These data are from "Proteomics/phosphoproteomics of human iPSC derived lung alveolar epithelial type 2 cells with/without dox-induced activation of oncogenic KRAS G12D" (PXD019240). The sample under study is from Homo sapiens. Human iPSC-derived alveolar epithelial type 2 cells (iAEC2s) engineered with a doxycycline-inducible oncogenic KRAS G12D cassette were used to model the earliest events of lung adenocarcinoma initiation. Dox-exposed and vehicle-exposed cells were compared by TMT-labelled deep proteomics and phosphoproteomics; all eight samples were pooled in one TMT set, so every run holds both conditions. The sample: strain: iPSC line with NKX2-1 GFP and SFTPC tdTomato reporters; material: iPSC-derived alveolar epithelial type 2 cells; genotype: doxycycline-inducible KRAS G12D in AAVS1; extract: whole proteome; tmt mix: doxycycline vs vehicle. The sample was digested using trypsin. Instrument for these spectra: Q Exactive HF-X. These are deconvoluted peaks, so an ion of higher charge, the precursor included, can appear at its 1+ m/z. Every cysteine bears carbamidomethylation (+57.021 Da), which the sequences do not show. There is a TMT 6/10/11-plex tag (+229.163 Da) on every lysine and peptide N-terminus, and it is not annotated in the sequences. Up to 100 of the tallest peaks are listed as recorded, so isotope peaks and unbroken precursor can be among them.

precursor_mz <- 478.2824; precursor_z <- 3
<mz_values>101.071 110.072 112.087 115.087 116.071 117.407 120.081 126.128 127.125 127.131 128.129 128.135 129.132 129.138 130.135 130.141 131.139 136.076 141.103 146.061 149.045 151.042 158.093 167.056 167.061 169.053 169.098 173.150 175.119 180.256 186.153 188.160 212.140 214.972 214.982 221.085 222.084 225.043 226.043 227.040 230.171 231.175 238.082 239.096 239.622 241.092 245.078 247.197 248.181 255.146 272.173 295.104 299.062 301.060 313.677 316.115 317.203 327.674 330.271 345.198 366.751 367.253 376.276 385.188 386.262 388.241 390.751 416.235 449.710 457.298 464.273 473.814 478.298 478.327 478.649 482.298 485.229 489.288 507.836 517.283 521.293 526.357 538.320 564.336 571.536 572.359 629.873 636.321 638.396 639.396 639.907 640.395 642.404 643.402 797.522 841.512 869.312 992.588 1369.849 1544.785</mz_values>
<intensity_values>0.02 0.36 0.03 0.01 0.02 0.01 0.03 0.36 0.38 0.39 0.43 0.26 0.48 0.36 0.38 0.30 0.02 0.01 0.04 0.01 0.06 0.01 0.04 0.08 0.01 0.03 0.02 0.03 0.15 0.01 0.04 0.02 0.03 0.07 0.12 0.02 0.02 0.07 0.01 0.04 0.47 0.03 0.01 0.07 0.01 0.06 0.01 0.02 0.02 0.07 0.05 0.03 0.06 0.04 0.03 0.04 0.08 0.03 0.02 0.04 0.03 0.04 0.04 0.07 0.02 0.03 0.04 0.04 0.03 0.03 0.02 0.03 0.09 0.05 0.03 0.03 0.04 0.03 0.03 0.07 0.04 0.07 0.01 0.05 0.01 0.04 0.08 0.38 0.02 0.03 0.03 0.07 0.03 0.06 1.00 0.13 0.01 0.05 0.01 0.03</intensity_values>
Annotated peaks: 175.12 = y1, 272.17 = y2, 797.52 = y5, 317.20 = b1, 464.27 = b2, 521.29 = b3, 636.32 = b4, 158.09 = y1-NH3, 255.15 = y2-NH3, 390.75 = y5-NH3(2+), 526.36 = int. PAK, 112.09 = imm(R-NH3), 120.08 = imm(F), 230.17 = cleaved tag, 126.13 = tag reporter, 127.13 = tag reporter, 127.13 = tag reporter, 128.13 = tag reporter, 128.14 = tag reporter, 129.13 = tag reporter, 129.14 = tag reporter, 130.14 = tag reporter, 130.14 = tag reporter, 131.14 = tag reporter, 231.18 = cleaved tag M+1
Plausible peptides:
1. SFGDPAKPR	0.98
Mods: only the fixed ones; Error: +1.0 ppm; Share of listed intensity explained: 66%; Order not shown by the fragments: P5-K7